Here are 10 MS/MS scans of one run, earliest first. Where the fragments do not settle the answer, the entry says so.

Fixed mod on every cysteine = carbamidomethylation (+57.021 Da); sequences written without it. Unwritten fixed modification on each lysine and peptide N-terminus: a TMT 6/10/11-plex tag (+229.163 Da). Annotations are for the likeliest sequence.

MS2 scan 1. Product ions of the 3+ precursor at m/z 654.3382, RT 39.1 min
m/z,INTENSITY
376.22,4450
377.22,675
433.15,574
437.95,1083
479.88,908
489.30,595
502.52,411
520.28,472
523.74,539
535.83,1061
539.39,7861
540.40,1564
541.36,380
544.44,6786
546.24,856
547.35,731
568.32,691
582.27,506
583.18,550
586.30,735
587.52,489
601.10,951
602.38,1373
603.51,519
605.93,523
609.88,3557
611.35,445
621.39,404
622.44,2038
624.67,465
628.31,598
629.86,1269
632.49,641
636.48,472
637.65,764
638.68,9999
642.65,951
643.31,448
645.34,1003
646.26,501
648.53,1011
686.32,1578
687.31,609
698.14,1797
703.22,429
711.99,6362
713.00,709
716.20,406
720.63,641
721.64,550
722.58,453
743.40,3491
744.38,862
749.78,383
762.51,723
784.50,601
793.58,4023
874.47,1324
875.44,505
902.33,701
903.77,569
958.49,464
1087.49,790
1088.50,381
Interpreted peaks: y1 = 376.22; y1 M+1 = 377.22; y5^2 = 437.95; b6^2 = 479.88; b2 = 489.30; y2 = 539.39; y2 M+1 = 540.40; b7^2 = 544.44; b3 = 602.38; b3 M+1 = 603.51; b8^2 = 609.88; b9^2 = 638.68; precursor-H2O^3 = 648.53; y3 = 686.32; y3 M+1 = 687.31; b10^2 = 711.99; y4 = 743.40; y4 M+1 = 744.38; b11^2 = 793.58; y5 = 874.47; y5 M+1 = 875.44; b6 = 958.49; b7 = 1087.49; b7 M+1 = 1088.50
Peptide: CVINNQEMGFYK (99%)
Elemental formula: C81[13C]8H139N19[15N]2O24S2; Precursor error: -1.3 ppm; Intensity explained: 69%; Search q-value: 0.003; Measured neutral mass: 1959.993 Da

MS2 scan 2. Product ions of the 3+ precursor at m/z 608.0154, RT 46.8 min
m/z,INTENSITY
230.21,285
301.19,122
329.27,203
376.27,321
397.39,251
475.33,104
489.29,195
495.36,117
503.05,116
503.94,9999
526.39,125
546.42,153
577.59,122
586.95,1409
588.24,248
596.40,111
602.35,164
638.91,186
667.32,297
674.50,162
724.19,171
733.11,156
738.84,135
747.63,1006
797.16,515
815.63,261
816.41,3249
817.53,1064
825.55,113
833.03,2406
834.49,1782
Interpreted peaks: no ion series assigned
Peptide: unidentified
Measured neutral mass: 1821.024 Da

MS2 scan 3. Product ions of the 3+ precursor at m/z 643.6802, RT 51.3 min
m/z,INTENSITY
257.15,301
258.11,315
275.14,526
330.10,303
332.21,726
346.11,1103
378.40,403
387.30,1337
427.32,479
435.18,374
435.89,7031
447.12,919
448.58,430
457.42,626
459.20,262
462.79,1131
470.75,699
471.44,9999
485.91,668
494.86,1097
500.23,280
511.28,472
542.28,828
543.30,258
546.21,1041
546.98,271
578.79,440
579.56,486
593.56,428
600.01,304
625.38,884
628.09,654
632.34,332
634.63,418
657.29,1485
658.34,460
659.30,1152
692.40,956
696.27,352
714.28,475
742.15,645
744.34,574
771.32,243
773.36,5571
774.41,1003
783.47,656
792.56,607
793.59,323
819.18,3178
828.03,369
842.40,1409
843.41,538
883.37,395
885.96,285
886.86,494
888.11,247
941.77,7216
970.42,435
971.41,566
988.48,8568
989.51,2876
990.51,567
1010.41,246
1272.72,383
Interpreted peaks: y2-H2O = 257.15; y2-NH3 = 258.11; y2 = 275.14; y3 = 346.11; b5^2 = 387.30; b6^2 = 435.89; y4 = 447.12; b2 = 459.20; b7^2 = 471.44; y5-H2O = 542.28; b3 = 546.21; y6 = 657.29; y6 M+1 = 658.34; b4 = 659.30; y7 = 744.34; b5 = 773.36; b5 M+1 = 774.41; b13^2 = 792.56; b14-H2O^2 = 819.18; b14^2 = 828.03; a6 = 842.40; y9-H2O = 970.42; y9-NH3 = 971.41; y9 = 988.48; y9 M+1 = 989.51; b10 = 1272.72
Peptide: TQSLNPAPFSPLTAQQ (99%)
Elemental formula: C83[13C]4H138N21[15N]O27; Precursor error: -1.0 ppm; Intensity explained: 67%; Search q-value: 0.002; Measured neutral mass: 1928.019 Da

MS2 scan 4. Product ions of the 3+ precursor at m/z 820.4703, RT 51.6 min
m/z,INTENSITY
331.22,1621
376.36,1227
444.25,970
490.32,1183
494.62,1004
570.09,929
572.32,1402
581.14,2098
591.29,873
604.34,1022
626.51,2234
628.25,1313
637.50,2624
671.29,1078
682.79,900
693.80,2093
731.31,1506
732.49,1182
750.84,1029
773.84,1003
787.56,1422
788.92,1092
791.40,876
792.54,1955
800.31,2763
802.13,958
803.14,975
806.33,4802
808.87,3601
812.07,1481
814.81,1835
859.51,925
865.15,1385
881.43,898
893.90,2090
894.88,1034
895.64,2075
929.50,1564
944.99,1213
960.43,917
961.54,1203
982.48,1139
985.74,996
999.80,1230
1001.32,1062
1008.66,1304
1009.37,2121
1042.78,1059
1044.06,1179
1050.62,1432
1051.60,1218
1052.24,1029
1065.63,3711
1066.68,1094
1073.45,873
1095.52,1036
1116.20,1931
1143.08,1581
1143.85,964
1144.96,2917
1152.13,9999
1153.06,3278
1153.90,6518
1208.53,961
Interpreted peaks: no ion series assigned
Peptide: no confident match
Measured neutral mass: 2458.389 Da

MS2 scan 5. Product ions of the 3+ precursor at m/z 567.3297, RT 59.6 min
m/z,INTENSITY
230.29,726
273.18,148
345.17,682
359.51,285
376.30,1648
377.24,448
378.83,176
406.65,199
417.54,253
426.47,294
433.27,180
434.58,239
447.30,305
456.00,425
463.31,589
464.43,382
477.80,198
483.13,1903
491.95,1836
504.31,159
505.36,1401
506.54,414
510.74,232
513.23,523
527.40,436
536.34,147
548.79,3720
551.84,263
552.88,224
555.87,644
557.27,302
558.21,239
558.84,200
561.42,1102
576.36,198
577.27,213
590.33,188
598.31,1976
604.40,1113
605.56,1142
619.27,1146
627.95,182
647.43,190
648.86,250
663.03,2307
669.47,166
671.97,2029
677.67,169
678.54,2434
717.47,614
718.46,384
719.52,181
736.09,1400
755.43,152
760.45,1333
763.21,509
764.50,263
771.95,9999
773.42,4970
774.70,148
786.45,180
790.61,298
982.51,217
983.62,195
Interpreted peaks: no ion series assigned
Peptide: not identified
Measured neutral mass: 1698.967 Da

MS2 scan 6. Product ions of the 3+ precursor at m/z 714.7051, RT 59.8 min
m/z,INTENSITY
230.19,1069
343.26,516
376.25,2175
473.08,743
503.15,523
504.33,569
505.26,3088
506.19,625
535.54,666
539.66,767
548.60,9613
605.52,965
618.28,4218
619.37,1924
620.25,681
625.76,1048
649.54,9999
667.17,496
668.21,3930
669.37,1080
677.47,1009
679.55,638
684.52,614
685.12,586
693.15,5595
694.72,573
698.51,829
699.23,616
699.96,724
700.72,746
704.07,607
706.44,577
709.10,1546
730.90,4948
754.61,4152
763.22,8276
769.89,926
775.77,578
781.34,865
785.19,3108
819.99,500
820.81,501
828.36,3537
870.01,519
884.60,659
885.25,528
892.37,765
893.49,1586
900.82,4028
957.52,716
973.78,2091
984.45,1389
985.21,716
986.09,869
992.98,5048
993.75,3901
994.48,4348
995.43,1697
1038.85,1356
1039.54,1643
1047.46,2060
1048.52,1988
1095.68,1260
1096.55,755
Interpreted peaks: no ion series assigned
Peptide: unassigned
Measured neutral mass: 2141.093 Da

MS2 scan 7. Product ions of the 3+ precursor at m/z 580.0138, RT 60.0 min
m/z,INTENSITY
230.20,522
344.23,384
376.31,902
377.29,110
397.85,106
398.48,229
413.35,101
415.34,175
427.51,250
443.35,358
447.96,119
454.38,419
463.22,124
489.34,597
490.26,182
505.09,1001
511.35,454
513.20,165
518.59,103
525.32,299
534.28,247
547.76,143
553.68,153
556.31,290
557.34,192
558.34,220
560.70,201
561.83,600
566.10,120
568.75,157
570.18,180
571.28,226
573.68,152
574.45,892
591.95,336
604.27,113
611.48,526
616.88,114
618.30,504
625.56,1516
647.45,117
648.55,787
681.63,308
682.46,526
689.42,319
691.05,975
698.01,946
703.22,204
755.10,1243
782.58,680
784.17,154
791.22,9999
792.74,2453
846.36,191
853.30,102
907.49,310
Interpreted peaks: b1 = 344.23; y1 = 376.31; y1 M+1 = 377.29; b2 = 443.35; y6^2 = 454.38; y2 = 489.34; y2 M+1 = 490.26; b3 = 556.31; precursor-H2O^3 = 574.45; y8^2 = 591.95; b9^2 = 625.56; y9^2 = 648.55; y10^2 = 698.01; y6 = 907.49
Peptide: NVIFQPVAELK with a sodium ion in place of a proton (+21.982 Da) (unlocalised) (90%)
Measured neutral mass: 1737.020 Da

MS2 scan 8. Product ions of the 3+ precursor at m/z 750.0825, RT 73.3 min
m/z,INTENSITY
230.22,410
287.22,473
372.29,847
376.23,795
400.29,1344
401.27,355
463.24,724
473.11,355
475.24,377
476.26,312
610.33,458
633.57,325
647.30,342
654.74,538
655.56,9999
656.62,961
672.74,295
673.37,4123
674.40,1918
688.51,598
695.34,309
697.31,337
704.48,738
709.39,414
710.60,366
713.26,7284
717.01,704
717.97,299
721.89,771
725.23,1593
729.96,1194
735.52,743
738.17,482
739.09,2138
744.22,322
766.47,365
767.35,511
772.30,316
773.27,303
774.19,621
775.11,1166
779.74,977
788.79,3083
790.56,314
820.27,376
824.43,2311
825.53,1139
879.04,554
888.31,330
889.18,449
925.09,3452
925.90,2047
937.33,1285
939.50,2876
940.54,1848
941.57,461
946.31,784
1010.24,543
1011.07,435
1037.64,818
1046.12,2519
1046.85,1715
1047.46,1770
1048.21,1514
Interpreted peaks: b1 = 287.22; a2 = 372.29; y1 = 376.23; b2 = 400.29; b2 M+1 = 401.27; y2 = 463.24; b4 = 610.33; y4 = 673.37; y4 M+1 = 674.40; b5 = 709.39; y11^2 = 713.26; b12-H2O^2 = 729.96; b12^2 = 739.09; b13^2 = 788.79; b6 = 824.43; b6 M+1 = 825.53; y15^2 = 925.09; b16^2 = 937.33
Peptide: GLPLVDDGGWNTVPISK and a sodium ion in place of a proton (+21.982 Da), position not fixed by the fragments (90%)
Measured neutral mass: 2247.226 Da

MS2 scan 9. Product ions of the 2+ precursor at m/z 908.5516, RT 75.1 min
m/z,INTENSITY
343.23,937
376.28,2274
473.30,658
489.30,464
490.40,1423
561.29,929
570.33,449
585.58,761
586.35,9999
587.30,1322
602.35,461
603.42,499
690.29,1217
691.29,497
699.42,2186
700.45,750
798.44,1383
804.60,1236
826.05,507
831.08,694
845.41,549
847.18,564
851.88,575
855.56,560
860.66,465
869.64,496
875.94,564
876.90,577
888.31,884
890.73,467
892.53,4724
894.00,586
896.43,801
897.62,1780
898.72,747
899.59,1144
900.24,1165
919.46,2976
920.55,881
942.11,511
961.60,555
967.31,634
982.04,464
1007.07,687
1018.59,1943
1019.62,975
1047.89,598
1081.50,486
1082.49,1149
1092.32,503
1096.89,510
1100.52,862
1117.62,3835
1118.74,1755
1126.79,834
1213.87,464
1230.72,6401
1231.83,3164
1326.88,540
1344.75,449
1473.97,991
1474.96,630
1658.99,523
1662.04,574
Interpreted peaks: b1 = 343.23; y1 = 376.28; b2-NH3 = 473.30; y2 = 489.30; b2 = 490.40; b3 = 561.29; y3 = 586.35; y3 M+1 = 587.30; b4 = 690.29; b4 M+1 = 691.29; y4 = 699.42; y4 M+1 = 700.45; y5 = 798.44; b5 = 804.60; y6 = 897.62; y6 M+1 = 898.72; precursor-H2O^2 = 899.59; b6 = 919.46; b6 M+1 = 920.55; b7 = 1018.59; b7 M+1 = 1019.62; b8-NH3 = 1100.52; b8 = 1117.62; b8 M+1 = 1118.74; y8 = 1126.79; b9 = 1230.72; b9 M+1 = 1231.83; y10 = 1326.88; y11 = 1473.97; y11 M+1 = 1474.96
Peptide: IFAENDVVIPLK (99%)
Elemental formula: C80[13C]8H144N16[15N]2O22; Precursor error: -1.4 ppm; Intensity explained: 69%; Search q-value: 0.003; Measured neutral mass: 1815.089 Da

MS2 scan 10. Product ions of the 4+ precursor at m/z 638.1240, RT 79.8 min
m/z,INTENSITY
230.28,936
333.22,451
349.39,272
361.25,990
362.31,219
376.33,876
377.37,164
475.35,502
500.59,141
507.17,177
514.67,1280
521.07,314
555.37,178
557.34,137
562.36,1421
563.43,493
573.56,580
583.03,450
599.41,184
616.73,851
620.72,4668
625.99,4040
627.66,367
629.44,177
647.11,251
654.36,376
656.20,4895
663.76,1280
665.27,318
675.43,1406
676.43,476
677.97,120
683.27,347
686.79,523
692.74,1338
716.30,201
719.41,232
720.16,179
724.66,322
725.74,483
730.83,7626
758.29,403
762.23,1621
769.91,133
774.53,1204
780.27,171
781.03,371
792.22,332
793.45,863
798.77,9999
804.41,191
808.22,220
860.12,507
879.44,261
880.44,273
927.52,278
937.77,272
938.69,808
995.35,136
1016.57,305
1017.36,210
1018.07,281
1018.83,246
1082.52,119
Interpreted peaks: a1 = 333.22; b1 = 361.25; b1 M+1 = 362.31; y1 = 376.33; y1 M+1 = 377.37; y2 = 475.35; b5^2 = 514.67; b3 = 557.34; y3 = 562.36; y3 M+1 = 563.43; b7^2 = 620.72; y9^2 = 656.20; y4 = 675.43; y4 M+1 = 676.43; y15^3 = 730.83; y11^2 = 762.23
Peptide: MPVIKPDIANWELSVK with a sodium ion in place of a proton (+21.982 Da); the site is not settled (90%)
Measured neutral mass: 2548.467 Da

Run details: The sample derives from Homo sapiens. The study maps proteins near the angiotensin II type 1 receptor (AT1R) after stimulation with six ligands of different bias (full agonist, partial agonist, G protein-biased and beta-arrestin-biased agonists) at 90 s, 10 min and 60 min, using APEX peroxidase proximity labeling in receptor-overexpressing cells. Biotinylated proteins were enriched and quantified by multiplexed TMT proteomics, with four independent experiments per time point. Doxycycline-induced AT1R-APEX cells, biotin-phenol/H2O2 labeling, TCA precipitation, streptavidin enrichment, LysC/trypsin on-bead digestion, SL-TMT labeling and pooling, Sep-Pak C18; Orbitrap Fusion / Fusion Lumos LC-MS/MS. Recorded for this sample: material: cells (streptavidin-enriched proximity-labeled proteins); genotype: doxycycline-inducible AT1R-APEX overexpression; extract: biotin-streptavidin enrichment; method: TMT multiplexed labeling, Orbitrap. For digestion, trypsin was used. Ion dissociation was performed by CID. MS2 resolution: low (0.5 m/z tolerance).